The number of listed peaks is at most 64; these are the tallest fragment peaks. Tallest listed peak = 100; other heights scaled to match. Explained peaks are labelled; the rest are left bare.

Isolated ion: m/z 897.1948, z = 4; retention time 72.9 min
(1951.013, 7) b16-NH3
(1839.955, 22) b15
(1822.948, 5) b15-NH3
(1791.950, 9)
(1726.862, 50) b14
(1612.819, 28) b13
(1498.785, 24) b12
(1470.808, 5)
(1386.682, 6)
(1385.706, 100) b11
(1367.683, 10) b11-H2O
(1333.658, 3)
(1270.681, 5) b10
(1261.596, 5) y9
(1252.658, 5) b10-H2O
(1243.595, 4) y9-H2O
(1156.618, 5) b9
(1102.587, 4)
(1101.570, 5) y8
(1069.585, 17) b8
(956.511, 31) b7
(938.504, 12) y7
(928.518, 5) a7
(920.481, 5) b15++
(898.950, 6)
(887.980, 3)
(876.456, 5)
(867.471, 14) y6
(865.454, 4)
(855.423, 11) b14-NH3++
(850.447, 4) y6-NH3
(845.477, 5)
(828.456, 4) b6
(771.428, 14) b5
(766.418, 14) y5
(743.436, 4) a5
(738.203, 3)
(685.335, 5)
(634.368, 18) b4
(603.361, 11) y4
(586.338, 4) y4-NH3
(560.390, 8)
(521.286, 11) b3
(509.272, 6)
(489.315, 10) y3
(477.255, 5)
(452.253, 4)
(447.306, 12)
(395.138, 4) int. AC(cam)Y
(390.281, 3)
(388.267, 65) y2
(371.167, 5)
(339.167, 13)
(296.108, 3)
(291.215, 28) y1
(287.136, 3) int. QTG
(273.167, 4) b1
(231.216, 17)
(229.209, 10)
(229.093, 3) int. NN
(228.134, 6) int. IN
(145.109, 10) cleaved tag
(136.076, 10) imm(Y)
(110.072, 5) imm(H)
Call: (itraq4)-QTFLHGQLSNDINNLQTGQAC(cam)YATYNTPK(itraq4), almost certain, 99%
Formula: C150[13C]6H241N43[15N]2O50S
Error: -1.7 ppm
Intensity explained: 81%
Cleavages seen: 23 of 28
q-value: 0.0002
Neutral mass: 3584.750 Da
Residues whose order the peaks leave open: T2-F3, Q16-A20

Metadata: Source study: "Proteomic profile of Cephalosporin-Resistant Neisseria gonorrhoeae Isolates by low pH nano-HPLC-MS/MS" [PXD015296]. Sample origin: Neisseria gonorrhoeae. Recorded for this sample: material: cells; medium: GC agar; time: 20 h growth; extract: whole-cell lysate, tryptic peptides; itraq channels: reference strain ATCC 49226 (114) and three cephalosporin-resistant clinical isolates (115, 116, 117). Cleaved with trypsin. Instrument | Q Exactive.